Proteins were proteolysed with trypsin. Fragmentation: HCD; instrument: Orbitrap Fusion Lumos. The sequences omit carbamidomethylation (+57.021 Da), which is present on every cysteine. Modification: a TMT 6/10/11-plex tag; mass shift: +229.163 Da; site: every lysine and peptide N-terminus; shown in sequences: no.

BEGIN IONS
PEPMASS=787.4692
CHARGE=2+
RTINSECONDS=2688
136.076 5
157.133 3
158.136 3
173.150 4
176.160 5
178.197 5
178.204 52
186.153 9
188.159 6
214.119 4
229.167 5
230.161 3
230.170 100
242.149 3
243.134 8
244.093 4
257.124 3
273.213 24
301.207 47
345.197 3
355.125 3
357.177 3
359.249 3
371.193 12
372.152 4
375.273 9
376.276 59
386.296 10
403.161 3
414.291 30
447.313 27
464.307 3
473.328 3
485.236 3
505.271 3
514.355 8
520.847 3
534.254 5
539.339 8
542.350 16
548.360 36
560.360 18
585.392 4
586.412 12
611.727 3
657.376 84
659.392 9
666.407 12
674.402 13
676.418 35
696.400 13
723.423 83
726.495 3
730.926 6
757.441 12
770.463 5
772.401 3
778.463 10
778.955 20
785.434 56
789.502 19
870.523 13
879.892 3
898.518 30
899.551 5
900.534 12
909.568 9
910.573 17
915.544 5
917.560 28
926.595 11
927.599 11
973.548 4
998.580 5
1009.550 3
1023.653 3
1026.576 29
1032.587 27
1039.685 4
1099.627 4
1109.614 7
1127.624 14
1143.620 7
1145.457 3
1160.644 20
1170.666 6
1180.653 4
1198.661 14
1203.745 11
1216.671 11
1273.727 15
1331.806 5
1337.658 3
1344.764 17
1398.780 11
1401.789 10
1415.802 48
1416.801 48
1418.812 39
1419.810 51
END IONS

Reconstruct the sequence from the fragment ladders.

A neutral mass of 1572.924 Da follows from the precursor at m/z 787.4692 with charge 2+.

From the C-terminus, the y series, with water plus one proton (19.018) as its origin:
y1 376.276: +357.258 = K(+229.16)
y2 447.313: +71.037 = A
y3 548.360: +101.047 = T
y4 676.418: +128.058 = Q
y5 789.502: +113.084 = L/I
y6 917.560: +128.058 = Q
y7 1032.587: +115.027 = D
y8 1160.644: +128.057 = Q
y9 1273.727: +113.083 = L/I
Between the last y ion and the whole peptide (MH+): 300.20 = A with the terminal +229.16

Reading from the N-terminal end, the b series starts at a proton (1.007):
b1 301.207: +300.200 = A with the terminal +229.16
b2 414.291: +113.084 = L/I
b3 542.350: +128.059 = Q
b4 657.376: +115.026 = D
b5 785.434: +128.058 = Q
b6 898.518: +113.084 = L/I
b7 1026.576: +128.058 = Q
b8 1127.624: +101.048 = T
b9 1198.661: +71.037 = A
Delta (MH+ - H2O - last b): 357.26 = K(+229.16)

Match = ALQDQIQTAK, mass (calc.) = 1572.924 Da. Note that the steps do not separate L from I.

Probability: 99%
Peak annotations: 230.170 -> cleaved tag | 242.149 -> int LQ | 244.093 -> int QD | 273.213 -> a1 | 301.207 -> b1 | 357.177 -> int LQD | 359.249 -> y1-NH3 | 372.152 -> int QDQ | 376.276 -> y1 | 386.296 -> a2 | 414.291 -> b2 | 447.313 -> y2 | 485.236 -> int LQDQ | 514.355 -> a3 | 542.350 -> b3 | 548.360 -> y3 | 657.376 -> b4 | 659.392 -> y4-NH3 | 676.418 -> y4 | 757.441 -> a5 | 778.463 -> prec-H2O²⁺ | 778.955 -> prec-NH3²⁺ | 785.434 -> b5 | 789.502 -> y5 | 870.523 -> a6 | 898.518 -> b6 | 899.551 -> y6-H2O | 900.534 -> y6-NH3 | 917.560 -> y6 | 998.580 -> a7 | 1009.550 -> b7-NH3 | 1026.576 -> b7 | 1032.587 -> y7 | 1099.627 -> a8 | 1109.614 -> b8-H2O | 1127.624 -> b8 | 1143.620 -> y8-NH3 | 1160.644 -> y8 | 1170.666 -> a9 | 1180.653 -> b9-H2O | 1198.661 -> b9 | 1273.727 -> y9